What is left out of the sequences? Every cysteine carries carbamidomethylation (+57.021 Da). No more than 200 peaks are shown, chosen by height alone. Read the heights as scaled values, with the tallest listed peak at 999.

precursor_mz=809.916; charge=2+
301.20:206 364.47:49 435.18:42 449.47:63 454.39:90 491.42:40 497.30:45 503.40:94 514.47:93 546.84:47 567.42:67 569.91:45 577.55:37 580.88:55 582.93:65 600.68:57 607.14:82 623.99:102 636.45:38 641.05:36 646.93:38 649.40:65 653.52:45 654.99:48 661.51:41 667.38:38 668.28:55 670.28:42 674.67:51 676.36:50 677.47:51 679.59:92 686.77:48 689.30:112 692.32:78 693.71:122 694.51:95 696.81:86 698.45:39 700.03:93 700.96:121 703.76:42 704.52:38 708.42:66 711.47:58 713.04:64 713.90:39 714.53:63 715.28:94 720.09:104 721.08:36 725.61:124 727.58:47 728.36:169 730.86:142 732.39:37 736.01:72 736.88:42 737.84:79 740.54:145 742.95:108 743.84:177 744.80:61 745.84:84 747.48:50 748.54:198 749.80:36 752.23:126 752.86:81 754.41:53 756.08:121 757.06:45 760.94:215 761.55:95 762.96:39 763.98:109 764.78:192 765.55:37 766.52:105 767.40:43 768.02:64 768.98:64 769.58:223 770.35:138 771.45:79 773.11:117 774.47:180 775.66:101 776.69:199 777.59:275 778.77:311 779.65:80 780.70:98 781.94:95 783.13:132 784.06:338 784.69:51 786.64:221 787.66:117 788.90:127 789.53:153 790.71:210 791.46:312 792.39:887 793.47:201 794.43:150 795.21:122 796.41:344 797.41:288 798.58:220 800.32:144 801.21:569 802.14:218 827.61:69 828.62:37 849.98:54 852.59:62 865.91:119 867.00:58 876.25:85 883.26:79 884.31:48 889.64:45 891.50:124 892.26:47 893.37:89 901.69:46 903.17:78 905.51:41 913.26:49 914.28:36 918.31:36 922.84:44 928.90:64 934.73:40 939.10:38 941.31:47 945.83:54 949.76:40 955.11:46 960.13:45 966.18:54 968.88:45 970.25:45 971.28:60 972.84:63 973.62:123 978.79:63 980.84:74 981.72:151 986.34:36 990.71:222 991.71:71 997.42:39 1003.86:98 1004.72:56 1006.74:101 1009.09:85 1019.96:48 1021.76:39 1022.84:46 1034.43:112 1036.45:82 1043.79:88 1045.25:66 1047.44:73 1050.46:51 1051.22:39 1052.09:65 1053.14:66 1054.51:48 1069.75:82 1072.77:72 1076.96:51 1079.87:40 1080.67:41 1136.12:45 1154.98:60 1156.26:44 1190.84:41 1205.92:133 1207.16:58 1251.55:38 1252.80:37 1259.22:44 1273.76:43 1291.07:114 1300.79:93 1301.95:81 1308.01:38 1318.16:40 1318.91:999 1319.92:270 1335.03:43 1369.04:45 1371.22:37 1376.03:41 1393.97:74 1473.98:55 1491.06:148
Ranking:
#1 KPSNWDVYSQIPGK (99%)
Calculated mass: 1617.8151 Da; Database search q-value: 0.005; Protein: Beta-glucosidase (SELMODRAFT_88863, D8R942); Location: 35-48; Species: Selaginella moellendorffii
Explained peaks:
| m/z | ion |
|---|---|
| 301.20 | y3+ |
| 792.39 | y7+ |
| 891.50 | y8+ |
| 745.84 | y13++ |
| 728.36 | b6+ |
| 1318.91 | b11+ |
| 774.47 | y7-H2O+ |
| 801.21 | p-H2O++ |
| 775.66 | y7-H2O+ isotope |
| 793.47 | y7+ isotope |
| 1319.92 | b11+ isotope |

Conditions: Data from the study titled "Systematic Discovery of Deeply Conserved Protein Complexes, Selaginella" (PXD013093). Sample from Selaginella moellendorffii. Sample details: run type: fraction series; material: green tissue; extract: native protein extract, size exclusion chromatography; fraction: SEC fraction 30. The protease here was trypsin. The peptides were measured on Orbitrap Fusion Lumos. Low-resolution MS/MS; allow 0.5 m/z on fragment masses.